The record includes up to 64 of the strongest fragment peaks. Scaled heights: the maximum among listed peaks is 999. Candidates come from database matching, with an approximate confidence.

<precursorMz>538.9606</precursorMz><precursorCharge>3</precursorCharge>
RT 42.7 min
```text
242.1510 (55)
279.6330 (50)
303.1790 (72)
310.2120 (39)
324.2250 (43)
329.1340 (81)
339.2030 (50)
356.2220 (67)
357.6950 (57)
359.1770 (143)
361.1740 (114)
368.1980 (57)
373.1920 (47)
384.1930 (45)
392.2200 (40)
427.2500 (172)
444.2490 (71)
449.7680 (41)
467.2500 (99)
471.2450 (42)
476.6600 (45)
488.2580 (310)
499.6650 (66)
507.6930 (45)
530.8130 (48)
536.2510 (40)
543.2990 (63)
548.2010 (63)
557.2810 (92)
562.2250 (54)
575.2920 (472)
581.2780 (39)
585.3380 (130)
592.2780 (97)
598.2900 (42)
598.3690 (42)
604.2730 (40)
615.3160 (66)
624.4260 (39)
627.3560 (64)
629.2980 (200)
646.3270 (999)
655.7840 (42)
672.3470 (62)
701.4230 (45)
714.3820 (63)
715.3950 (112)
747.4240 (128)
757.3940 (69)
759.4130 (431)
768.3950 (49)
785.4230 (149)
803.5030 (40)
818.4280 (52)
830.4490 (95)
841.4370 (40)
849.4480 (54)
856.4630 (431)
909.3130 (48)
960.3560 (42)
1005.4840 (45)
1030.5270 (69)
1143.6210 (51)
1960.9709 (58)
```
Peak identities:
242.1510 → internal QI
279.6330 → y5-NH3 2+
303.1790 → y2
359.1770 → b3
373.1920 → internal MQI
488.2580 → y4
557.2810 → y5-H2O
575.2920 → y5
585.3380 → b5
629.2980 → y6-NH3
646.3270 → y6
714.3820 → b6
759.4130 → y7
768.3950 → b7-NH3
785.4230 → b7
830.4490 → y8
856.4630 → b8
1030.5270 → y10
1143.6210 → y11
ID: VMQIIEAAIASNAQR
Confidence: secure, 99%
Share of listed intensity explained: 59%
From protein: Predicted dehydrogenase (SAMN05444388_101777, A0A1M5HB20)
Precursor neutral mass: 1613.860 Da
Order taken from the database: V1-Q3, N12-A13, Q14-R15

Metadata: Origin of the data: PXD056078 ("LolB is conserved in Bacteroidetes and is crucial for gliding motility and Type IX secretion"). Sample organism: Flavobacterium johnsoniae. Digestion protease: trypsin. Recorded on timsTOF Pro.